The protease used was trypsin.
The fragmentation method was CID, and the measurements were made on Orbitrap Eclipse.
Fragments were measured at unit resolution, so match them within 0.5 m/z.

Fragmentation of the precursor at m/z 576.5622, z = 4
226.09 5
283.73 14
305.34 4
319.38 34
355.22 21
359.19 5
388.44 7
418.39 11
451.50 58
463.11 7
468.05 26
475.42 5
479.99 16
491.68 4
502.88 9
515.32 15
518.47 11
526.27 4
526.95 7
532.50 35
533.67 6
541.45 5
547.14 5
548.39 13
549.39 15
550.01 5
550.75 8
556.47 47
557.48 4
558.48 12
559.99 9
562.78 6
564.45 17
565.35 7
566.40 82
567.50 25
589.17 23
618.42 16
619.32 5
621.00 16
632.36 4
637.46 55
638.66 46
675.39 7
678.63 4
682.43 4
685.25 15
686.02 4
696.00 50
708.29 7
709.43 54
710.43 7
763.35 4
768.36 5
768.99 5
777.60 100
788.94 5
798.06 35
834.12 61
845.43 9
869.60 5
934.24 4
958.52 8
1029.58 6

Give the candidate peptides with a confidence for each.
(tmtpro)-LMC(cam)PQEIVDYIADK(tmtpro)
Confidence: high

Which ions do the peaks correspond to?
y2^2+ at 283.73 | y3^2+ at 319.38 | b3^2+ at 355.22 | b1 at 418.39 | y1 at 451.50 | b6^2+ at 532.50 | y2-H2O at 548.39 | b2 at 549.39 | y7^2+ at 564.45 | y2 at 566.40 | y2 isotope at 567.50 | b7^2+ at 589.17 | y8^2+ at 621.00 | y3 at 637.46 | y9^2+ at 685.25 | b9^2+ at 696.00 | b3 at 709.43 | b3 isotope at 710.43 | b10^2+ at 777.60 | y11^2+ at 798.06 | b11^2+ at 834.12

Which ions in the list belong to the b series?
b1, b2, b3, b6, b7, b9, b10 and b11.